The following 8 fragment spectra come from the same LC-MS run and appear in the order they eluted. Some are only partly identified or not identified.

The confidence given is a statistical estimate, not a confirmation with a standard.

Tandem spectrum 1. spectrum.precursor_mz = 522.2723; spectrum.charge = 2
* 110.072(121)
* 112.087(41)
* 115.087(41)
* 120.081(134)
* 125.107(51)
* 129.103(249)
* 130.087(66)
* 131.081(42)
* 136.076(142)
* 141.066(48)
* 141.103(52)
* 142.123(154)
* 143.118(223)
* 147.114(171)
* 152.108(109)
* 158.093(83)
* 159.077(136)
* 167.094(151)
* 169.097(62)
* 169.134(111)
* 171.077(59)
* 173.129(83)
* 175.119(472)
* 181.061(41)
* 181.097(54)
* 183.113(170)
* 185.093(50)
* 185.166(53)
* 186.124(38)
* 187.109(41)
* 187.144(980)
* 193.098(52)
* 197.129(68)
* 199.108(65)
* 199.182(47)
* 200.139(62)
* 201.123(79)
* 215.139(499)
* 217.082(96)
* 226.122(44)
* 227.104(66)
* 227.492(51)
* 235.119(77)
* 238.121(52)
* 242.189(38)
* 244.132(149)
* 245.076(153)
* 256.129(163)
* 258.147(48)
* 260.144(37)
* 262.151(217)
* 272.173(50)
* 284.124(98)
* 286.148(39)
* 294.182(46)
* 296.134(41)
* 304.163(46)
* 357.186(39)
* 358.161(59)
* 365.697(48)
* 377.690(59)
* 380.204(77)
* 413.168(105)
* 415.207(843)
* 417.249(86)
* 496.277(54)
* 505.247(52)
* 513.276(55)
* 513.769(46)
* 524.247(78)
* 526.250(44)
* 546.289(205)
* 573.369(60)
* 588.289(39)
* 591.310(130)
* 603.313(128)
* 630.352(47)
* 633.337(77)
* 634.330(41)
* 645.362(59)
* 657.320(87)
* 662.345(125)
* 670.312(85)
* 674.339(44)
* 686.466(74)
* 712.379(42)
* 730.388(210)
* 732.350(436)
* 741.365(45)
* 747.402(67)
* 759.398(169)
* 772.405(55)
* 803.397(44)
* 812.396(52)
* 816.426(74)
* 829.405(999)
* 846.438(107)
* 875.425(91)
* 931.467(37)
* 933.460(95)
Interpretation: LTPE[Carbamidomethyl]EIER, leaning
Measured neutral mass: 1042.530 Da
Peaks accounted for:
112.087  immonium R-NH3
158.093  y1-NH3
175.119  y1
181.097  int(TP-H2O)
187.144  a2
197.129  b2-H2O
199.108  int(TP)
215.139  b2
256.129  int(PE[Carbamidomethyl]-CO)
284.124  int(PE[Carbamidomethyl])
286.148  y2-H2O
294.182  b3-H2O
304.163  y2
413.168  int(PE[Carbamidomethyl]E)
415.207  y6^2
417.249  y3
526.250  int(PE[Carbamidomethyl]EI)
546.289  y4
732.350  y5
829.405  y6

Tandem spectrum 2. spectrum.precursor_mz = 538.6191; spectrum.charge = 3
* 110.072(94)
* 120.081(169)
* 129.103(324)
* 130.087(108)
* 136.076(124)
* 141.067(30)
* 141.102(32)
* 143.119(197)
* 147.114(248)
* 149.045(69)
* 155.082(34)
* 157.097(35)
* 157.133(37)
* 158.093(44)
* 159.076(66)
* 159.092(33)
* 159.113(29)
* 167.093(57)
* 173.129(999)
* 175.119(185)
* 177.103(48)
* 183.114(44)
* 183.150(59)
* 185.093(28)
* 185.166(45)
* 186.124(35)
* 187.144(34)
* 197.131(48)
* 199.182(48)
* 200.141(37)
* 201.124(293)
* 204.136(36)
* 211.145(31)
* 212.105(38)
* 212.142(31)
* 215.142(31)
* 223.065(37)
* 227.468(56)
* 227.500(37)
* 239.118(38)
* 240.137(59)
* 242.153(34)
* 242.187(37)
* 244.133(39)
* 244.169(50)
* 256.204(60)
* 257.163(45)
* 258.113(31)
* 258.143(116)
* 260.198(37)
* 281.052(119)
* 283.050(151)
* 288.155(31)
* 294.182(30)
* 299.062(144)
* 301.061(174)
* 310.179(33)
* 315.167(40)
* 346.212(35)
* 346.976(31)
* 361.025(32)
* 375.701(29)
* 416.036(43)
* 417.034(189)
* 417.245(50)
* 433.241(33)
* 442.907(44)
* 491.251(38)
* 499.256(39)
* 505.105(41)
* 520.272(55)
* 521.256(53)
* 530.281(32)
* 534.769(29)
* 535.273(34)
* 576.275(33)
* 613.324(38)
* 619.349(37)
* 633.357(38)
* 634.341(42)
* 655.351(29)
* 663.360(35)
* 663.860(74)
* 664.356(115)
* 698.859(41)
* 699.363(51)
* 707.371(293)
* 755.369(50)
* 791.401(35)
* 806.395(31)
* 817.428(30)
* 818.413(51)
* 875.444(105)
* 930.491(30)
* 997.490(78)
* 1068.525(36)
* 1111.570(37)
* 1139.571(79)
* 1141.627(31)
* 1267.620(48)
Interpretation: TVSPD[Carbamidomethyl]RLELEAAQK, doubtful; TVSPDRLE[Carbamidomethyl]LEAAQK, doubtful; TVSPDRLELE[Carbamidomethyl]AAQK, doubtful
These differ only in where the modification sits.
Measured neutral mass: 1612.835 Da
Peaks accounted for under the best match:
129.103  y1-H2O
130.087  y1-NH3
147.114  y1
173.129  a2
183.114  b2-H2O
201.124  b2
257.163  y2-H2O
258.143  y2-NH3
288.155  b3
346.212  y3
417.245  y4
442.907  y11^3
655.351  y11-NH3^2
663.860  y11^2
664.356  y11^2 iso1
698.859  y12-NH3^2
699.363  y12-NH3^2 iso1
707.371  y12^2

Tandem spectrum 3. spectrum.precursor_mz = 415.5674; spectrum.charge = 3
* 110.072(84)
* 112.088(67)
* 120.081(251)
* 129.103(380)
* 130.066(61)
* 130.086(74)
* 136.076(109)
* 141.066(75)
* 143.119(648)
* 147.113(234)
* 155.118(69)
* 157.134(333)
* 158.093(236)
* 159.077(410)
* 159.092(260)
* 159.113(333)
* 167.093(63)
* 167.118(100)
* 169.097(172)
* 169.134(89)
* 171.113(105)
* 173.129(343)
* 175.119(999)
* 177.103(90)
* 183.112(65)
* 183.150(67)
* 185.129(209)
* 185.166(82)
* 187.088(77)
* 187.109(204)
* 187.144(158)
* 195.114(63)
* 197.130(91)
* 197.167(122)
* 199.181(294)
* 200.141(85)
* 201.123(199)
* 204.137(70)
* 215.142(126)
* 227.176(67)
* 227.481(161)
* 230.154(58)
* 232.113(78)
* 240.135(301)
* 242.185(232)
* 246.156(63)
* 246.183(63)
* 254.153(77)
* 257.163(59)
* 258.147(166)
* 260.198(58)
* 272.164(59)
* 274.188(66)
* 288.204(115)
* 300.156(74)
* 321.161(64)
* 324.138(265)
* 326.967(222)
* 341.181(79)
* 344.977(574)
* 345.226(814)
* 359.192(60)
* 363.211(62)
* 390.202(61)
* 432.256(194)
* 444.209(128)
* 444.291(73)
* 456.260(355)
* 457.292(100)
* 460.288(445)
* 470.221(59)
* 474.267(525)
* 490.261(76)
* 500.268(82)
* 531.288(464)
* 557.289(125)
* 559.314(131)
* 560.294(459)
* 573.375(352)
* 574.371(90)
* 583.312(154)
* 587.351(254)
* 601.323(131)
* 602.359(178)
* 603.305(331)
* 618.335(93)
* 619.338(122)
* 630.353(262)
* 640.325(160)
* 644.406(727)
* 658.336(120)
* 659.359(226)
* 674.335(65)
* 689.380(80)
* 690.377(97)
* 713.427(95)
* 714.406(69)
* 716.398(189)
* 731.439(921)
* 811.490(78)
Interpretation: KEE[Carbamidomethyl]LTLEGIR, leaning
Measured neutral mass: 1243.680 Da
Peaks accounted for:
112.088  immonium R-NH3
158.093  y1-NH3
175.119  y1
230.154  a2
240.135  b2-H2O
258.147  b2
288.204  y2
300.156  int(LEG)
321.161  b5-NH3^2
345.226  y3
444.209  b3
456.260  y4-H2O
474.267  y4
557.289  b4
587.351  y5
640.325  b5-H2O
658.336  b5

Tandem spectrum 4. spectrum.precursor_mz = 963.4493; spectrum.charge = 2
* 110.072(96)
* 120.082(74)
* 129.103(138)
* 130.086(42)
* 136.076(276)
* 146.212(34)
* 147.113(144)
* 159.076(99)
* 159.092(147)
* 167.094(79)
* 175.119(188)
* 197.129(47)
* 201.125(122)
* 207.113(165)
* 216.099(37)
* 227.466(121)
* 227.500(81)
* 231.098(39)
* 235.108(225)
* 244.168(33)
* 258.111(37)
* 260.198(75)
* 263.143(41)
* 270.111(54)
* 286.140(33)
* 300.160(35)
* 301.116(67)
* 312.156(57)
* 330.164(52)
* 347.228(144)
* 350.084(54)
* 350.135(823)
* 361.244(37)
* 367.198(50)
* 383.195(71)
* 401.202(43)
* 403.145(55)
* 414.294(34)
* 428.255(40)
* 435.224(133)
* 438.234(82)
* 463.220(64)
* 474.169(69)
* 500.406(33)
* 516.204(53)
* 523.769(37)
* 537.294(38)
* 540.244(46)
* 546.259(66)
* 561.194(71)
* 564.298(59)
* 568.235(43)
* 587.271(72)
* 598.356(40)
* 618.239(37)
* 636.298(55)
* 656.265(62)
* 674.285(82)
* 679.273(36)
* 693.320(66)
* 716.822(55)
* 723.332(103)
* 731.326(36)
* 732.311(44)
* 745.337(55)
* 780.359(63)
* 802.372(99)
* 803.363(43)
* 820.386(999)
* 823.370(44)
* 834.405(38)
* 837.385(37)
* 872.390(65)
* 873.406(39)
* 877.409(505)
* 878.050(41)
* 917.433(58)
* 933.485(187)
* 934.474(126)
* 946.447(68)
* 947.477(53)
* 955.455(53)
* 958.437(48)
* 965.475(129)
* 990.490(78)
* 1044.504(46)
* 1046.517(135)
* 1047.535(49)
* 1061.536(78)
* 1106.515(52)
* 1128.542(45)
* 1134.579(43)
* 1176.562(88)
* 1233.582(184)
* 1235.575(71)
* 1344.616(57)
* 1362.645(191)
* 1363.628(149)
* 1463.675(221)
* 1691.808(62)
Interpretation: YADLTED[Carbamidomethyl]QLPSC[Carbamidomethyl]ESLK, tentative; YADLTE[Carbamidomethyl]DQLPSC[Carbamidomethyl]ESLK, doubtful
These differ only in where the modification sits.
Measured neutral mass: 1924.884 Da
Peaks accounted for under the best match:
129.103  y1-H2O
130.086  y1-NH3
136.076  immonium Y
147.113  y1
201.125  int(SL)
207.113  a2
231.098  int(TE)
235.108  b2
260.198  y2
301.116  int(D[Carbamidomethyl]Q)
312.156  int(DLT-H2O)
330.164  int(DLT)
347.228  y3
350.135  b3
401.202  int(ADLT)
403.145  int(TED[Carbamidomethyl])
435.224  a4
463.220  b4
474.169  int(PSC[Carbamidomethyl]E)
546.259  b5-H2O
636.298  y5
674.285  int(PSC[Carbamidomethyl]ESL)
693.320  b6
723.332  y6
780.359  y13-NH3^2
802.372  y7-H2O
803.363  y7-NH3
820.386  y7
837.385  y14-H2O^2
873.406  y15-NH3^2
933.485  y8
1044.504  y9-NH3
1061.536  y9
1106.515  b9
1233.582  y10
1344.616  y11-H2O
1362.645  y11
1463.675  y12
1691.808  y14

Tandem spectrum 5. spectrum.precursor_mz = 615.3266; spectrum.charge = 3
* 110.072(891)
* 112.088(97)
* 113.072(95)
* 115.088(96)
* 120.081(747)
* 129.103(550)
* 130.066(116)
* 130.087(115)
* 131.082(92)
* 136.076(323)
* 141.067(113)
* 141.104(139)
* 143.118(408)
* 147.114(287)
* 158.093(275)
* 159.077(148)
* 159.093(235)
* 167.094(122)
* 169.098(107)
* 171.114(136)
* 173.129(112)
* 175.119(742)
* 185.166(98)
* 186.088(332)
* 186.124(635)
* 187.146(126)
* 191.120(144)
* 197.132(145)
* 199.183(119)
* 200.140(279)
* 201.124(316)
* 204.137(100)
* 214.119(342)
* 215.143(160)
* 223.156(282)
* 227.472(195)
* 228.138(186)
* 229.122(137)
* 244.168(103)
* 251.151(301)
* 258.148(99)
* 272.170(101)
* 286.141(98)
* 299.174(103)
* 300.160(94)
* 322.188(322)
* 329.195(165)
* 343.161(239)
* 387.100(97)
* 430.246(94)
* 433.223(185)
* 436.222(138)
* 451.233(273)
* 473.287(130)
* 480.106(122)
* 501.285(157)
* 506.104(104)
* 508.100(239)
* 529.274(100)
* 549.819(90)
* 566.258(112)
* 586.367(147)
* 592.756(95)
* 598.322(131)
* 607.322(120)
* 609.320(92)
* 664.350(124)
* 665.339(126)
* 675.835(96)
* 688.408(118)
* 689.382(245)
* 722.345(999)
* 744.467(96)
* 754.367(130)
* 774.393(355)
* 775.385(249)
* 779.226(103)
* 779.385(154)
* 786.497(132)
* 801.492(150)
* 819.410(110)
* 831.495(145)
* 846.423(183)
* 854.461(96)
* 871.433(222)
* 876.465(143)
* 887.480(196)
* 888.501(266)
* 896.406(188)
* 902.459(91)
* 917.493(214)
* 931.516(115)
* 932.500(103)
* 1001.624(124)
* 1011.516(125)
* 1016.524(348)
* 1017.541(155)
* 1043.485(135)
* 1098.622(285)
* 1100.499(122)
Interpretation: HLEINPDH[Carbamidomethyl]SIIETLR, doubtful; HLEINPD[Carbamidomethyl]HSIIETLR, doubtful
These differ only in where the modification sits.
Measured neutral mass: 1842.958 Da
Peaks accounted for under the best match:
110.072  immonium H
112.088  immonium R-NH3
158.093  y1-NH3
175.119  y1
186.124  y3-H2O^2
223.156  a2
251.151  b2
607.322  b5
609.320  precursor-H2O^3
744.467  y6
819.410  b7
831.495  y7

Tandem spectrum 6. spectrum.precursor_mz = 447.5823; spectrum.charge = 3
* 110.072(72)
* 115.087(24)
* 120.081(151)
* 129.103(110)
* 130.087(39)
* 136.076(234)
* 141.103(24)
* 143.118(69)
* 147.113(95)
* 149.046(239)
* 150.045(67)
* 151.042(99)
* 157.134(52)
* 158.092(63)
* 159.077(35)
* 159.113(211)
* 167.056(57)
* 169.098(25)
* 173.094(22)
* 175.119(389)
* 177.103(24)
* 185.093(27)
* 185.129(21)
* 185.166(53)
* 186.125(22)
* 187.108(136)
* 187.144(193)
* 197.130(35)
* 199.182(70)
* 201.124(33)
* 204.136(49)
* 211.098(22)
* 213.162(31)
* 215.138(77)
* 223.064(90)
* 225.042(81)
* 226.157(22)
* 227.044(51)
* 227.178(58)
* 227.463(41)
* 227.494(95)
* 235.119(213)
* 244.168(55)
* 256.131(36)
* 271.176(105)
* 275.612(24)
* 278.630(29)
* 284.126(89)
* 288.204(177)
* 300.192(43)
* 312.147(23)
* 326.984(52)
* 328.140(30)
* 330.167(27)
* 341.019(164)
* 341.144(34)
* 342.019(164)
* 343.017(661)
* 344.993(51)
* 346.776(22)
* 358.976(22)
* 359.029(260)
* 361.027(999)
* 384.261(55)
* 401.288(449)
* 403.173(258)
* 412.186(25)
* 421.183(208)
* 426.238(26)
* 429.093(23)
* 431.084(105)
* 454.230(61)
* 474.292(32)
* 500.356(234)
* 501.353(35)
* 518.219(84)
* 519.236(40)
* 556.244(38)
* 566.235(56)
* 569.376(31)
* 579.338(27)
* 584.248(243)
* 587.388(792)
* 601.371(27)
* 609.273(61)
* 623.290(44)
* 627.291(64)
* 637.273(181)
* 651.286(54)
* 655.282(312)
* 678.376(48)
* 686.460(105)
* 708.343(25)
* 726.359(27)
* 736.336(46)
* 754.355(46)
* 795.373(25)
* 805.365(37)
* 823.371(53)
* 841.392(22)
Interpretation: HPE[Carbamidomethyl]YAVSVLLR, leaning
Measured neutral mass: 1339.725 Da
Peaks accounted for:
110.072  immonium H
136.076  immonium Y
158.092  y1-NH3
159.113  int(VS-CO)
169.098  int(VS-H2O)
175.119  y1
185.166  int(VL-CO)
187.108  int(VS)
199.182  int(LL-CO)
211.098  b3^2
213.162  int(VL)
227.178  int(LL)
235.119  b2
256.131  int(PE[Carbamidomethyl]-CO)
271.176  y2-NH3
284.126  int(PE[Carbamidomethyl])
288.204  y2
300.192  int(SVL)
384.261  y3-NH3
401.288  y3
403.173  b3-H2O
412.186  b7-H2O^2
421.183  b3
500.356  y4
566.235  b4-H2O
569.376  y5-H2O
584.248  b4
587.388  y5
627.291  a5
637.273  b5-H2O
655.282  b5
686.460  y6
726.359  a6
736.336  b6-H2O
754.355  b6
823.371  b7-H2O
841.392  b7

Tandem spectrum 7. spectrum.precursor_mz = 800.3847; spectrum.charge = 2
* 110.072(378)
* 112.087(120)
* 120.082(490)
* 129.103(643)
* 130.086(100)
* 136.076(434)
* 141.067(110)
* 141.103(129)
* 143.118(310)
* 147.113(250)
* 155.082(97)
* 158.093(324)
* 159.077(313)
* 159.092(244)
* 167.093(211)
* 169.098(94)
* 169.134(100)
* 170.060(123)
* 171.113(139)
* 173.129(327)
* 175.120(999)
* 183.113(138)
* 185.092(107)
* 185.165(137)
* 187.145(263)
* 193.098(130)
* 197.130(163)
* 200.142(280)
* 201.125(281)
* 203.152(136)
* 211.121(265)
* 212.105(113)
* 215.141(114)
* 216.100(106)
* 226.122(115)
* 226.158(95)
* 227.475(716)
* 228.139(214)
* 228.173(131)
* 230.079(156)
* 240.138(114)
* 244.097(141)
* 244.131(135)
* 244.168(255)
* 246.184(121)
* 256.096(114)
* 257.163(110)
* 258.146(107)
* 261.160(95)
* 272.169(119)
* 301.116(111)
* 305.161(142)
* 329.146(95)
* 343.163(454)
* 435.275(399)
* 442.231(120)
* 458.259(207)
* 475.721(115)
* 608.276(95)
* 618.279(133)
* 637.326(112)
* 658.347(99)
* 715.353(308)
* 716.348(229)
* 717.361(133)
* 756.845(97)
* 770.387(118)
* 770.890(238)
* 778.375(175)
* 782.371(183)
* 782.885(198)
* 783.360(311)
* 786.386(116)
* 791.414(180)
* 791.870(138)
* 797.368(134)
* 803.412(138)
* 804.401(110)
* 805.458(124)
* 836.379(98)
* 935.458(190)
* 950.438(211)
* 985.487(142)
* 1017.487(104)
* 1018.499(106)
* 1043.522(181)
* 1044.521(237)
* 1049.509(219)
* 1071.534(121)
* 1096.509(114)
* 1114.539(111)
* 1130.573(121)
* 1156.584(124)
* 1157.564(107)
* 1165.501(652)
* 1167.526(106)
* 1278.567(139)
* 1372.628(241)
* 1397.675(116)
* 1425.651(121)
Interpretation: ARFEE[Carbamidomethyl]LC[Carbamidomethyl]SDLFR, leaning; ARFE[Carbamidomethyl]ELC[Carbamidomethyl]SDLFR, doubtful
These differ only in where the modification sits.
Measured neutral mass: 1598.755 Da
Peaks accounted for under the best match:
112.087  immonium R-NH3
120.082  immonium F
158.093  y1-NH3
175.120  y1
211.121  b2-NH3
305.161  y2-NH3
435.275  y3
637.326  y5
786.386  b6-NH3
791.870  precursor-NH3^2
797.368  y6
803.412  b6
1096.509  y8
1165.501  b9
1278.567  b10
1372.628  y10
1425.651  b11

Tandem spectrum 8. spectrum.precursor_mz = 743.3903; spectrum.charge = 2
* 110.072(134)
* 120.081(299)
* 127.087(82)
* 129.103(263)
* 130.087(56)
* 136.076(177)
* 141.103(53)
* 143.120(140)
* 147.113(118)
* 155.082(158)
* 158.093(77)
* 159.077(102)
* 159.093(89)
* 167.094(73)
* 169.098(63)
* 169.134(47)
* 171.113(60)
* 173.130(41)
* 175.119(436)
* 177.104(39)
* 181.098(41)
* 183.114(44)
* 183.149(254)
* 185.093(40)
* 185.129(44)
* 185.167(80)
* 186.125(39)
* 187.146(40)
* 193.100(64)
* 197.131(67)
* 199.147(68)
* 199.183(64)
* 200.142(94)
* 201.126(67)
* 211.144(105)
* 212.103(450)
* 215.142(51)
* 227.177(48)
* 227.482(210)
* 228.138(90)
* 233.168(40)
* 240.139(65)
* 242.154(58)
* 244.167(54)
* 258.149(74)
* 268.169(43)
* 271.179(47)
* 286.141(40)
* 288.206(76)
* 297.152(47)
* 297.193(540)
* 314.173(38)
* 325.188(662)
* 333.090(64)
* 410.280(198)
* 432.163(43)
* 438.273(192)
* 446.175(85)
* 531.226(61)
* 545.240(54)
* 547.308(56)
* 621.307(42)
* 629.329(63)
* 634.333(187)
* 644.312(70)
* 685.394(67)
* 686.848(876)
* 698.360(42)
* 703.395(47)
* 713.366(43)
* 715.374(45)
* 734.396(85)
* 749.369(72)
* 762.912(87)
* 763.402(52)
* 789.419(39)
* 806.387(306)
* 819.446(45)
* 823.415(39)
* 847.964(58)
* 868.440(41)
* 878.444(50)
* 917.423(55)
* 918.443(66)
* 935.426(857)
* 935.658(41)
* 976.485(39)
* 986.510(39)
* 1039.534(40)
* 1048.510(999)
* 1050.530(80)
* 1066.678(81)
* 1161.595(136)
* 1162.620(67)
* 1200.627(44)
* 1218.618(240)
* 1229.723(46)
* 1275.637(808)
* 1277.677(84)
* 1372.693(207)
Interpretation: IPGGIIED[Carbamidomethyl]SC[Carbamidomethyl]VLR, leaning
Measured neutral mass: 1484.766 Da
Peaks accounted for:
127.087  int(PG-CO)
143.120  int(GI-CO)
155.082  int(PG)
158.093  y1-NH3
171.113  int(GI)
175.119  y1
183.149  a2
211.144  b2
212.103  int(PGG)
227.177  int(II)
268.169  b3
271.179  y2-NH3
288.206  y2
297.193  a4
325.188  b4
410.280  a5
438.273  b5
547.308  y4
634.333  y5
686.848  y12^2
734.396  precursor-H2O^2
806.387  y6
917.423  y7-H2O
935.426  y7
1048.510  y8
1161.595  y9
1218.618  y10
1275.637  y11
1372.693  y12

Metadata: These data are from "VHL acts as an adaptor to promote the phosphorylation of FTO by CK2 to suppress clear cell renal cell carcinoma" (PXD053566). Source species: Homo sapiens. Proteins were proteolysed with trypsin. The instrument was Q Exactive HF, and the fragmentation method was HCD.